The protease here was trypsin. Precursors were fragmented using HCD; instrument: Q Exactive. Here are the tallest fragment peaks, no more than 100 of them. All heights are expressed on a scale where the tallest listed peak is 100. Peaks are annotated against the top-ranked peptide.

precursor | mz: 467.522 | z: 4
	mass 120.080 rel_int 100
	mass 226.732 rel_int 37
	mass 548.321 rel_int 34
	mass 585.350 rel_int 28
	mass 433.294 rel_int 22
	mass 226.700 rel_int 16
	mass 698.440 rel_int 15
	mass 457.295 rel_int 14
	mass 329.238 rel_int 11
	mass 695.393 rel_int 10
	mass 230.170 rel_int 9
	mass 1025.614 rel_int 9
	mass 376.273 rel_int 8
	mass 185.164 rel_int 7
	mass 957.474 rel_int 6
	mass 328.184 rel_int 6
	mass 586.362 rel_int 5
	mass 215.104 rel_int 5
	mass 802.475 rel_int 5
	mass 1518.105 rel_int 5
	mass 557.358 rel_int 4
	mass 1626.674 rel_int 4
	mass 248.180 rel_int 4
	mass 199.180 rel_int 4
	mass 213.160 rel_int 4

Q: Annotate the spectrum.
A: 376.273 y1, 433.294 y2, 548.321 y3, 695.393 y4, 957.474 y6, 329.238 b1, 457.295 b2, 585.350 b3, 698.440 b4, 1025.614 b7, 557.358 a3, 185.164 internal LV-28, 213.160 internal LV, 215.104 internal VD, 328.184 internal LVD, 120.080 Imm-F, 230.170 whole tag, 586.362 b3+i

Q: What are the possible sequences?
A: (tmt)-VQQLLVDFFN(deam)GK(tmt)
How sure: secure

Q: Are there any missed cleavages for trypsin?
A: None present.